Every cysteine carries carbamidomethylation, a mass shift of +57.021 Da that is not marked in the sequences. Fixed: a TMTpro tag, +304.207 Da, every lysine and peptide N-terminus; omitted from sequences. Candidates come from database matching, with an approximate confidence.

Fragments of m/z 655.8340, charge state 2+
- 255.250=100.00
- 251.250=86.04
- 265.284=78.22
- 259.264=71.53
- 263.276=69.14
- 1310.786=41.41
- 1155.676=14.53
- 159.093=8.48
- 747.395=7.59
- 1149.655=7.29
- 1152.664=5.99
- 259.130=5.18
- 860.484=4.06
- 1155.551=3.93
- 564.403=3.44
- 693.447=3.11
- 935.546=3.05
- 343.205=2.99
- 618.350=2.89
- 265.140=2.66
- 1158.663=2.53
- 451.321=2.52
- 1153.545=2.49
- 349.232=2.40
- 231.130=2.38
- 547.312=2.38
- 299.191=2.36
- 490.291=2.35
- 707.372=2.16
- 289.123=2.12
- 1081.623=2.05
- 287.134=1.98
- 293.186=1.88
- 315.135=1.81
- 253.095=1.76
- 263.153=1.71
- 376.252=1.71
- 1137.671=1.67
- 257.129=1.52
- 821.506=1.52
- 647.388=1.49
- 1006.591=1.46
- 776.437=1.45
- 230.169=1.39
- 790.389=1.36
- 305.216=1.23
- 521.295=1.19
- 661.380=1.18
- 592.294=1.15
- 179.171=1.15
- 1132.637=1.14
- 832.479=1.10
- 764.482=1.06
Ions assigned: imm. W at 159.093 | b3 at 707.372 | y2-NH3 at 287.134 | y6 at 790.389 | intact tag at 305.216 | b2 at 521.295
ID: SEWNSVER
Conf.: good
Precursor error: -4.0 ppm; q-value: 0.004; Stretches of unproven order: S1-E2, N4-R8
Another precursor seems to contribute: ANGAEIK, 2+, precursor 655.90. Ions: y1 at 451.321 | b2 at 490.291 | b3 at 547.312 | y2 at 564.403 | b4 at 618.350 | y3 at 693.447 | b5 at 747.395 | y4 at 764.482 | y5 at 821.506 | b6 at 860.484 | y6 at 935.546

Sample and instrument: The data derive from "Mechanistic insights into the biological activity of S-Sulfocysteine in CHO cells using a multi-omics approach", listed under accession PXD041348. Material from Cricetulus griseus was analysed. Sample details: run type: fraction series; strain: CHO-K1 GS; material: cells; extract: tryptic peptides, high pH reversed-phase fraction; fraction: fraction 2. The protease here was trypsin. MS instrument: timsTOF Pro.